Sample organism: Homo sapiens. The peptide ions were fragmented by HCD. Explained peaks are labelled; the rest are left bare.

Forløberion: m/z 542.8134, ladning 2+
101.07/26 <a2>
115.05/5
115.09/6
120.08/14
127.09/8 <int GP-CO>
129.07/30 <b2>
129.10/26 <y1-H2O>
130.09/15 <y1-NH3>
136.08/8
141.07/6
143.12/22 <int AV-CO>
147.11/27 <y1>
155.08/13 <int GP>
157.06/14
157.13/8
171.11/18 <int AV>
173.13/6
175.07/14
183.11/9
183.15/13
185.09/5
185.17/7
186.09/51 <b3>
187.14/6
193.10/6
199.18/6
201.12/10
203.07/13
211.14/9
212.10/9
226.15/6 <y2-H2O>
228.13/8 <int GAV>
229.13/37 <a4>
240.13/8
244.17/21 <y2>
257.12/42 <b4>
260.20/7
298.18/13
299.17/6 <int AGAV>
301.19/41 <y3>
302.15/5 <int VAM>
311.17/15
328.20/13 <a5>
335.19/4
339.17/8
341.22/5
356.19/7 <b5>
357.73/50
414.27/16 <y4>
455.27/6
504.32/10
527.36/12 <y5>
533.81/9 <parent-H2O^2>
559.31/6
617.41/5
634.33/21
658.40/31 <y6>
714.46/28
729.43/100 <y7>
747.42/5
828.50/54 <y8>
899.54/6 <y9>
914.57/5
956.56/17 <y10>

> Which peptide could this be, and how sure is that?
GAGAVAMLIGPK
Match probability: 99%

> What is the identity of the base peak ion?
Assignment for m/z 729.43: y7, i.e. the last 7 residues (AMLIGPK), charge 1+.

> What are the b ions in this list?
b2, b3, b4 and b5.

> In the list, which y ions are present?
y1, y2, y3, y4, y5, y6, y7, y8, y9 and y10.

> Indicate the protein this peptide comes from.
Hydroxymethylglutaryl-CoA synthase, mitochondrial (HMGCS2, P54868), residues 210 to 221.